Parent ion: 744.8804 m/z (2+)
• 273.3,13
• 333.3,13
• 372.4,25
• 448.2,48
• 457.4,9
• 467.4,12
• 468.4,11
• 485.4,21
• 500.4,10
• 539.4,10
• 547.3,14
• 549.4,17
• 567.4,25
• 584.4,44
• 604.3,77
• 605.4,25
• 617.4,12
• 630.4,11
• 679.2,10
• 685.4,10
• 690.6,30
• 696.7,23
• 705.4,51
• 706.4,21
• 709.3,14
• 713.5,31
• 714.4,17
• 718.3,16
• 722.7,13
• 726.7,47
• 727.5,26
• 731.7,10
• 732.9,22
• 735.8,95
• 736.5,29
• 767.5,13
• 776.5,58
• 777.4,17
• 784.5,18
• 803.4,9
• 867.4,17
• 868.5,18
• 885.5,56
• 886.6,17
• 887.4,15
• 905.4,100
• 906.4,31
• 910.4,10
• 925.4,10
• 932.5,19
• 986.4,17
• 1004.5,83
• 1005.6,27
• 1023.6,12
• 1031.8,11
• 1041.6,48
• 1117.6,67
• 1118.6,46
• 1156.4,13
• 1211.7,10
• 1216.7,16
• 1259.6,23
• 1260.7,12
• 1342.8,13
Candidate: SNAVLVEATGVDADK
Conf.: very high
Theoretical neutral mass: 1487.7468 Da
Bond coverage: 11 of 14
Precursor neutral mass: 1487.746 Da
Matched peaks:
• 273.3,13 b3
• 333.3,13 y3
• 372.4,25 b4
• 448.2,48 y4
• 457.4,9 a5
• 467.4,12 b5-H2O
• 468.4,11 none
• 485.4,21 b5
• 500.4,10 none
• 539.4,10 none
• 547.3,14 y5
• 549.4,17 none
• 567.4,25 b6-NH3
• 584.4,44 b6
• 604.3,77 y6
• 605.4,25 y6 M+1
• 617.4,12 none
• 630.4,11 none
• 679.2,10 none
• 685.4,10 a7
• 690.6,30 none
• 696.7,23 none
• 705.4,51 y7
• 706.4,21 y7 M+1
• 709.3,14 none
• 713.5,31 b7
• 714.4,17 b7 M+1
• 718.3,16 none
• 722.7,13 none
• 726.7,47 none
• 727.5,26 none
• 731.7,10 none
• 732.9,22 none
• 735.8,95 parent-H2O++
• 736.5,29 none
• 767.5,13 none
• 776.5,58 y8
• 777.4,17 y8 M+1
• 784.5,18 b8
• 803.4,9 none
• 867.4,17 b9-H2O
• 868.5,18 b9-NH3
• 885.5,56 b9
• 886.6,17 b9 M+1
• 887.4,15 none
• 905.4,100 y9
• 906.4,31 y9 M+1
• 910.4,10 none
• 925.4,10 none
• 932.5,19 none
• 986.4,17 none
• 1004.5,83 y10
• 1005.6,27 y10 M+1
• 1023.6,12 b11-H2O
• 1031.8,11 none
• 1041.6,48 b11
• 1117.6,67 y11
• 1118.6,46 y11 M+1
• 1156.4,13 none
• 1211.7,10 none
• 1216.7,16 y12
• 1259.6,23 none
• 1260.7,12 none
• 1342.8,13 b14

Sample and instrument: Species in the dataset: Bathymodiolus thermophilus and Bathymodiolus azoricus. Conditions of this sample: material: gill tissue. Protease: trypsin. Fragment masses are of low resolution, good to about 0.5 m/z.